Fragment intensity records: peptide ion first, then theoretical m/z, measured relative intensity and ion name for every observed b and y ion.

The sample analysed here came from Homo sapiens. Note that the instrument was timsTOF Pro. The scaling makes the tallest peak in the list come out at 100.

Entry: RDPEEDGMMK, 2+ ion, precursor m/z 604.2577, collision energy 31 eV
272.135 70 b2+
278.153 100 y2+
369.188 37 b3+
466.215 91 y4+
498.231 57 b4+
581.242 41 y5+
627.273 43 b5+
710.285 17 y6+
742.300 70 b6+
799.322 77 b7+
930.362 51 b8+
936.380 38 y8+
1051.407 12 y9+
1061.403 24 b9+

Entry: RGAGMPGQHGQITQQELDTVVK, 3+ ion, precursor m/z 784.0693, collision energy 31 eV
246.181 38 y2+
345.250 70 y3+
446.297 95 y4+
446.714 38 b9++
473.229 35 b5+
475.225 61 b10++
539.254 86 b11++
561.324 14 y5+
595.796 75 b12++
627.303 70 b7+
646.320 100 b13++
674.408 14 y6+
729.894 38 y13++
755.362 16 b8+
774.378 41 b15++
798.423 85 y14++
838.900 95 b16++
892.421 18 b9+
895.442 53 b17++
931.509 16 y8+
939.489 67 y17++
949.442 25 b10+
952.955 57 b18++
1003.479 71 b19++
1033.520 66 y19++
1053.013 62 b20++
1069.039 18 y20++
1097.550 84 y21++
1102.547 71 b21++
1160.616 49 y10+
1273.700 70 y11+
1401.758 34 y12+

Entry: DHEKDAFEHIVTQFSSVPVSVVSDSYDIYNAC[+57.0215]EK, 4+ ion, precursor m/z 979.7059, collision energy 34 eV
276.155 50 y2+
382.136 86 b3+
436.186 54 y3+
449.210 59 y7++
507.223 76 y4+
621.266 86 y5+
625.258 79 b5+
661.312 28 b11++
711.836 24 b12++
732.801 28 y12++
775.865 11 b13++
782.335 57 y13++
784.329 11 y6+
849.400 52 b14++
892.916 12 b15++
897.413 78 y7+
936.432 29 b16++
973.446 41 y17++
985.966 100 b17++
1012.440 64 y8+
1084.026 33 b19++
1127.542 25 b20++
1175.504 58 y9+
1177.077 25 b21++
1226.611 43 b22++
1371.156 24 b25++
1377.563 42 y11+
1464.595 47 y12+

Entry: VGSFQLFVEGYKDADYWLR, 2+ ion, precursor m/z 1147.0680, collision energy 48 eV
474.282 35 y3+
519.256 40 b5+
632.340 34 b6+
637.346 71 y4+
779.409 40 b7+
823.410 63 y6+
878.477 48 b8+
938.437 100 y7+
1007.520 32 b9+
1066.532 18 y8+
1415.659 71 y11+

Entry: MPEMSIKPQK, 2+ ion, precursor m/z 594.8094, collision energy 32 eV
358.143 100 b3+
372.224 80 y3+
489.184 45 b4+
500.319 40 y4+
576.216 25 b5+
613.403 23 y5+
689.300 10 b6+
700.435 50 y6+
831.476 37 y7+
960.518 24 y8+
1042.506 11 b9+
1057.571 40 y9+

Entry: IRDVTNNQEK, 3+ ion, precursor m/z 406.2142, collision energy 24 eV
270.192 44 b2+
276.155 51 y2+
385.219 100 b3+
404.214 45 y3+
484.288 86 b4+
518.257 52 y4+
535.765 21 b9++
552.276 67 y9++
585.336 44 b5+
632.300 34 y5+
699.378 46 b6+

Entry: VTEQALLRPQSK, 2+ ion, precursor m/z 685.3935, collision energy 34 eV
201.123 67 b2+
330.166 46 b3+
458.225 93 b4+
459.256 100 y4+
529.262 55 b5+
615.357 52 y5+
642.346 25 b6+
728.441 53 y6+
841.525 57 y7+
911.531 9 b8+
912.562 50 y8+
1040.621 10 y9+
1169.664 39 y10+
1223.674 31 b11+
1270.711 10 y11+

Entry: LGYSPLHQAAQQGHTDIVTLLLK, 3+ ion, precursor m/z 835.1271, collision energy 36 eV
334.176 84 b3+
373.281 75 y3+
421.208 72 b4+
484.253 68 b9++
486.365 26 y4+
518.261 53 b5+
576.853 80 y10++
583.801 53 b11++
587.413 63 y5+
605.364 46 y11++
631.345 28 b6+
647.831 68 b12++
669.393 54 y12++
676.341 46 b13++
744.871 100 b14++
768.404 46 b7+
768.941 48 y14++
795.395 31 b15++
799.565 86 y7+
804.459 69 y15++
852.908 77 b16++
868.489 70 y16++
896.462 63 b8+
909.450 41 b17++
914.592 14 y8+
937.018 31 y17++
958.984 75 b18++
967.500 91 b9+
993.560 12 y18++
1009.508 74 b19++
1015.640 27 y9+
1042.087 14 y19++
1066.050 77 b20++
1122.592 77 b21++
1179.134 56 b22++
1209.720 51 y11+
1294.654 26 b12+

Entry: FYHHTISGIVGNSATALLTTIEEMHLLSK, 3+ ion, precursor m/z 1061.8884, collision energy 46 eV
311.139 27 b2+
347.229 41 y3+
448.198 90 b3+
460.313 33 y4+
550.294 56 y9++
578.301 67 b10++
585.257 42 b4+
597.372 93 y5+
606.812 77 b11++
686.305 54 b5+
707.349 49 b13++
707.884 63 y12++
742.868 37 b14++
793.392 35 b15++
799.389 46 b6+
799.945 53 y14++
828.910 30 b16++
885.452 37 b17++
885.987 100 y16++
929.503 37 y17++
941.994 30 b18++
1056.526 70 b9+
1064.570 95 y20++
1099.582 46 y9+
1099.584 62 b21++
1228.626 58 b23++
1294.147 48 b24++
1300.204 26 y25++
1414.761 12 y12+

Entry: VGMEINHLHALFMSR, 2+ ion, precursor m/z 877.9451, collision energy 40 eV
530.264 94 b5+
540.260 23 y4+
644.307 100 b6+
724.381 19 y6+
781.366 21 b7+
861.440 81 y7+
974.524 74 y8+
1031.509 45 b9+

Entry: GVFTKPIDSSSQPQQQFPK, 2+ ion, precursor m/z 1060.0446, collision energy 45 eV
244.166 59 y2+
304.166 40 b3+
391.234 64 y3+
405.213 100 b4+
519.293 13 y4+
533.308 48 b5+
647.351 29 y5+
743.445 52 b7+
775.410 33 y6+
858.472 41 b8+
872.462 59 y7+
1032.536 66 b10+
1261.617 28 y11+
1472.738 33 b14+
1586.781 12 y14+

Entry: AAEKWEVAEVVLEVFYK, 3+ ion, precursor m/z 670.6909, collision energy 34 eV
272.124 44 b3+
310.176 38 y2+
443.227 63 b8++
449.258 53 y7++
457.245 62 y3+
507.748 48 b9++
556.313 70 y4+
557.282 34 b10++
586.298 21 b5+
685.356 100 y5+
715.341 25 b6+
798.440 82 y6+
814.409 72 b7+
869.974 42 y14++
885.446 10 b8+
897.508 71 y7+
934.496 10 y15++
996.576 56 y8+
1014.489 49 b9+
1113.557 22 b10+
1125.619 22 y9+
1212.626 47 b11+